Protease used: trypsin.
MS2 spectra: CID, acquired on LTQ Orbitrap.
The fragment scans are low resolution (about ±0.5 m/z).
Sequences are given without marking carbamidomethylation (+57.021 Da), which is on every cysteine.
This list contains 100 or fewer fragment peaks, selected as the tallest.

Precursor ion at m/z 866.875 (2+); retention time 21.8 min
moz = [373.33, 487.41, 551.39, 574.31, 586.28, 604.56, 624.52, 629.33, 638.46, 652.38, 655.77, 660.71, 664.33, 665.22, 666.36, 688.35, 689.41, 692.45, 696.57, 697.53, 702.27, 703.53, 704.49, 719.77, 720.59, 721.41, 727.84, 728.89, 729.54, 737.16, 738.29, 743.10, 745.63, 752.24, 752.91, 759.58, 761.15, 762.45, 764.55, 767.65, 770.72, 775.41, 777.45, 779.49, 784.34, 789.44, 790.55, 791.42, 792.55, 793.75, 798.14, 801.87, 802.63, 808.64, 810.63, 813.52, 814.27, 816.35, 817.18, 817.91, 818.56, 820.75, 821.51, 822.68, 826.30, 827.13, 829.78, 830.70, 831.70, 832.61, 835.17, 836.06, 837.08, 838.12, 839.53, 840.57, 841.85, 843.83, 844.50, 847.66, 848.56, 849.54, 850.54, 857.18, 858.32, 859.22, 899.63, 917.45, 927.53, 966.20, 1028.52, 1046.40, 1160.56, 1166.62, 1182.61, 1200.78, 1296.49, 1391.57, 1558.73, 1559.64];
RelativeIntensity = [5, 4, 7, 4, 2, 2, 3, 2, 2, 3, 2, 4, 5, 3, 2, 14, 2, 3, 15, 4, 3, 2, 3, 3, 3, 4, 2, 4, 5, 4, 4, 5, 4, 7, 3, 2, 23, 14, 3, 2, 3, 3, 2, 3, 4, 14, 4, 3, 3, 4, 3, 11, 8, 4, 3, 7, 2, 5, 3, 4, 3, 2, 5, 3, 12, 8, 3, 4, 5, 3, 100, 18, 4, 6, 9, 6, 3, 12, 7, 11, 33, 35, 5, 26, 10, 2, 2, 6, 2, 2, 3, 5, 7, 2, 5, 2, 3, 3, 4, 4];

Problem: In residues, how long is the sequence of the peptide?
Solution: A total of 14 residues.

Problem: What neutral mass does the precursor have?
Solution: 1731.735 Da, obtained as 2 × (m/z − 1.00728).

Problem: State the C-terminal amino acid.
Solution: R = arginine.

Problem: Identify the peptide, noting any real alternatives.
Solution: LVEACNEQTHNM[+15.9949]DR
Chance of being right: 99%
Other possibilities: none found

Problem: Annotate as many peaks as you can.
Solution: y4 551.39, y5 688.35, y5 M+1 689.41, y11 2+ 696.57, y12 2+ 761.15, y6 789.44, y6 M+1 790.55, b7 816.35, b7 M+1 817.18, y7 917.45, b8-NH3 927.53, y8 1046.40, y9 1160.56, b10 1182.61, y11 1391.57, b13 1558.73, b13 M+1 1559.64

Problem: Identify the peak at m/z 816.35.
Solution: What appears at m/z 816.35 is b7, namely the first 7 residues (LVEACNE), charge 1+.

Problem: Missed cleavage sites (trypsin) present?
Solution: No missed cleavages.

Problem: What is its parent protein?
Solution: Myotubularin-related protein 9 (Mtmr9, Q9Z2D0), residues 281 to 294.

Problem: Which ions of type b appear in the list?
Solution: b7, b10 and b13.